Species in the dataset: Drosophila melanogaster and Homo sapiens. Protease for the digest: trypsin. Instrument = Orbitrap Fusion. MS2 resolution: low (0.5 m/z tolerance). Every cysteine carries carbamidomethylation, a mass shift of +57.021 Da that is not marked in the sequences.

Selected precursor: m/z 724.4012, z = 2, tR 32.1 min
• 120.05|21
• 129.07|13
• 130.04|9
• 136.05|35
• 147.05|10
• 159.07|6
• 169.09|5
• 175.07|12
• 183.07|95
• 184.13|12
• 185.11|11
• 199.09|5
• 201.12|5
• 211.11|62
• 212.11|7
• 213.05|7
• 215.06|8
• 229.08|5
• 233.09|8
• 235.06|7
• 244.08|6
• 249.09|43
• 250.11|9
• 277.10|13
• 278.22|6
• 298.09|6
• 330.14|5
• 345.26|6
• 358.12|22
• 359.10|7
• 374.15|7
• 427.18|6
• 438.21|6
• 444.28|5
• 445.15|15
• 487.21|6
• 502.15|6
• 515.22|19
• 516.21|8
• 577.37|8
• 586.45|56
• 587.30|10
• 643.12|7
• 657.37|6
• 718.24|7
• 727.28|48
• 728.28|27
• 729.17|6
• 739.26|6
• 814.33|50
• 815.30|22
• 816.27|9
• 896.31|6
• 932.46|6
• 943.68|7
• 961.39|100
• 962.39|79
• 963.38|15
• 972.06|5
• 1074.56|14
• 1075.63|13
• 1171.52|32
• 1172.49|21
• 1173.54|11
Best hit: YLPIFSPDLNLR
Estimated confidence: high, 99%
Elemental formula: C69H106N16O18 | Theoretical neutral mass: 1446.7871 Da | Error: +0.5 ppm | Share of listed intensity explained: 53% | Cleavages seen: 7 of 11 | Observed mass: 1446.788 Da | Stretches of unproven order: Y1-L2, P7-D8, L9-L11
Annotation: 175.07 y1, 515.22 y4, 727.28 y6, 814.33 y7, 961.39 y8, 1074.56 y9, 1171.52 y10, 586.45 y10^2, 277.10 b2, 374.15 b3, 487.21 b4, 577.37 y10-H2O^2, 249.09 a2, 120.05 F immonium, 516.21 y4 M+1, 728.28 y6 M+1, 815.30 y7 M+1, 962.39 y8 M+1, 1172.49 y10 M+1